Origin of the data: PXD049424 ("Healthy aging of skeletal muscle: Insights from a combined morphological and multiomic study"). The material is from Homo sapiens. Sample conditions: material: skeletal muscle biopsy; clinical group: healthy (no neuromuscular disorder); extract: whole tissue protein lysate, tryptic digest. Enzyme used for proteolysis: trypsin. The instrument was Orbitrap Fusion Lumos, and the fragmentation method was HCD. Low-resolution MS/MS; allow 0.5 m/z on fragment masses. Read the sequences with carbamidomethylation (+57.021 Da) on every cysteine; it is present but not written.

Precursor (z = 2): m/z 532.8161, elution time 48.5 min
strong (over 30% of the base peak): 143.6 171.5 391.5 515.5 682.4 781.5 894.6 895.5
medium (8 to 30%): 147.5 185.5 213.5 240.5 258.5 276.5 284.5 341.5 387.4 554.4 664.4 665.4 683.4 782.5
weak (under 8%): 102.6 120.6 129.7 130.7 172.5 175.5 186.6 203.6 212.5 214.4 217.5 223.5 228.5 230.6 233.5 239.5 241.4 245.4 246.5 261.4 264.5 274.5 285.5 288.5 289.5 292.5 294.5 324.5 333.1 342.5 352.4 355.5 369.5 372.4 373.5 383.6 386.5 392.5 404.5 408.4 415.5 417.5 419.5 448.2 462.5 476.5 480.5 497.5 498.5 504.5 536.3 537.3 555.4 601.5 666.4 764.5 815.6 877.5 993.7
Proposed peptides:
* AVIVQYPFK (90%)
Modified residues: none | Molecular formula: C53H81N11O12 | Share of listed intensity explained: 54% | Backbone bonds with an ion: 8 of 8 | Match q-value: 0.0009 | Protein: Titin (TTN, Q8WZ42) | Protein's organism: Homo sapiens | Stretches of unproven order: none
Ion assignments: 147.5 y1; 171.5 b2; 276.5 y2-H2O; 284.5 b3; 294.5 y2; 373.5 y3-H2O; 383.6 b4; 391.5 y3; 392.5 y3 M+1; 448.2 y7++; 497.5 y8++; 554.4 y4; 555.4 y4 M+1; 664.4 y5-H2O; 665.4 y5-NH3; 666.4 y5-NH3 M+1; 682.4 y5; 683.4 y5 M+1; 781.5 y6; 782.5 y6 M+1; 894.6 y7; 895.5 y7 M+1